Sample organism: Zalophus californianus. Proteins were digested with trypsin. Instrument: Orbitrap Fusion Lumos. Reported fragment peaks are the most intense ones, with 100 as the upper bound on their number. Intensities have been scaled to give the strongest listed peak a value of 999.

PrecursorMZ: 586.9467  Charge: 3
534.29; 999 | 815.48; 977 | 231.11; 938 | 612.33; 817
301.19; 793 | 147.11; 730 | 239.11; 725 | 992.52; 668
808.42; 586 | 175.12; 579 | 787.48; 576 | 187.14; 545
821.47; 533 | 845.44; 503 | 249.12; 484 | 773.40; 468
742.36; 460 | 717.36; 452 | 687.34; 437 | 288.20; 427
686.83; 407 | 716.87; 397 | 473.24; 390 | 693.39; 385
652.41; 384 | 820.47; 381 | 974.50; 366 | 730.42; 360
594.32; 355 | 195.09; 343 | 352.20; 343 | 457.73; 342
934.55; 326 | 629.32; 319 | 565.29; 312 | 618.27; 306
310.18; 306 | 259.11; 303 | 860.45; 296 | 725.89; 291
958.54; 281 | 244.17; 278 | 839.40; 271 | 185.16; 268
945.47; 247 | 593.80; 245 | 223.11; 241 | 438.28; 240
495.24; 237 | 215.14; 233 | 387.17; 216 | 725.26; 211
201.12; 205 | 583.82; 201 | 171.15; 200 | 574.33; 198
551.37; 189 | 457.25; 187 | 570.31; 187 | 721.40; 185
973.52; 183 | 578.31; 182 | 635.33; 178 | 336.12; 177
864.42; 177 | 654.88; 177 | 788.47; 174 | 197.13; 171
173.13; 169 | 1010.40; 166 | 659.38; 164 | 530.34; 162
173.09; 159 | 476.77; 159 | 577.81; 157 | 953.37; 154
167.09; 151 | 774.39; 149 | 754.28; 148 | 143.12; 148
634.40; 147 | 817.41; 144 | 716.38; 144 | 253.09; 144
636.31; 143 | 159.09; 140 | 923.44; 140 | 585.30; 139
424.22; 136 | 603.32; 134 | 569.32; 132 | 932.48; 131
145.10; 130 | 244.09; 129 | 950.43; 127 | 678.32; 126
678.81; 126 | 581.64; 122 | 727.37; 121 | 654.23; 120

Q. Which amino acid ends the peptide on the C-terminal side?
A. Lysine, i.e. K.

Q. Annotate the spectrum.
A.
147.11 → y1 +K
530.34 → y4 +NIR
659.38 → y5 +E
730.42 → y6 +A
845.44 → y7 +D
992.52 → y8 +F
565.29 → y9 2+ +H
593.80 → y10 2+ +G
629.32 → y11 2+ +A
686.83 → y12 2+ +D
259.11 → b2 +[Gln->pyro-Glu]-QF
387.17 → b3 +Q
974.50 → y8-H2O
678.32 → y12-NH3 2+
742.36 → y13-NH3 2+
231.11 → a2
244.09 → internal DAG
687.34 → y12 2+ iso1

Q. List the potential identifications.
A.
1. [Gln->pyro-Glu]-QFQDAGHFDAENIRK [99%]
Likely also present: RPAILTYHDVGLNYK [z=3] - y2 310.18, y3 424.22, b4 438.28, b5 551.37, b6 652.41, y6 693.39, y7 808.42, b7 815.48, y8 945.47